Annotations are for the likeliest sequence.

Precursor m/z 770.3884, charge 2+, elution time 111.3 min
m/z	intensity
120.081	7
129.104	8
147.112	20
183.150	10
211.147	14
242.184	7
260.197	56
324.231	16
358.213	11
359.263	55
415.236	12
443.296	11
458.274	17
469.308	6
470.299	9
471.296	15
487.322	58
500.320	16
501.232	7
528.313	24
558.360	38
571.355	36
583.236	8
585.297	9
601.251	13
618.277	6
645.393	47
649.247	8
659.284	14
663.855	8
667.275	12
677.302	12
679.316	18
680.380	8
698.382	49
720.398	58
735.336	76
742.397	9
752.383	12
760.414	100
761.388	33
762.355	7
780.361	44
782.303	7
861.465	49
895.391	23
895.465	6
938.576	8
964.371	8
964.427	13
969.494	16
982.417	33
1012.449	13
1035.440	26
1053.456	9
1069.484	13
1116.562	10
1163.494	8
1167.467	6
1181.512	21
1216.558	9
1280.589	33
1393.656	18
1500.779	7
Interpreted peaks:
m/z 120.08: imm. F
m/z 147.11: y1
m/z 183.15: a2
m/z 211.15: b2
m/z 242.18: y2-H2O
m/z 260.20: y2
m/z 324.23: b3
m/z 359.26: y3
m/z 470.30: y4-NH3
m/z 471.30: b4
m/z 487.32: y4
m/z 500.32: a5
m/z 528.31: b5
m/z 558.36: y5
m/z 645.39: y6
m/z 679.32: b6
m/z 742.40: y7-H2O
m/z 760.41: y7
m/z 761.39: precursor-H2O++
m/z 762.36: b7-H2O
m/z 780.36: b7
m/z 861.47: y8
m/z 895.39: b8
m/z 982.42: b9
m/z 1012.45: y9
m/z 1035.44: b10-H2O
m/z 1053.46: b10
m/z 1069.48: y10
m/z 1163.49: b11-H2O
m/z 1181.51: b11
m/z 1216.56: y11
m/z 1280.59: b12
m/z 1393.66: b13
Call: PLLFGC(triox)TDSAQVLK (prob. 40%) or LPLFGC(triox)TDSAQVLK (prob. 35%)
The order of two neighbouring residues is in doubt.

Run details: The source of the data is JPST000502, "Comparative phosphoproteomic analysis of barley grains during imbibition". Cleavage enzyme: trypsin. Instrument of acquisition: TripleTOF 5600.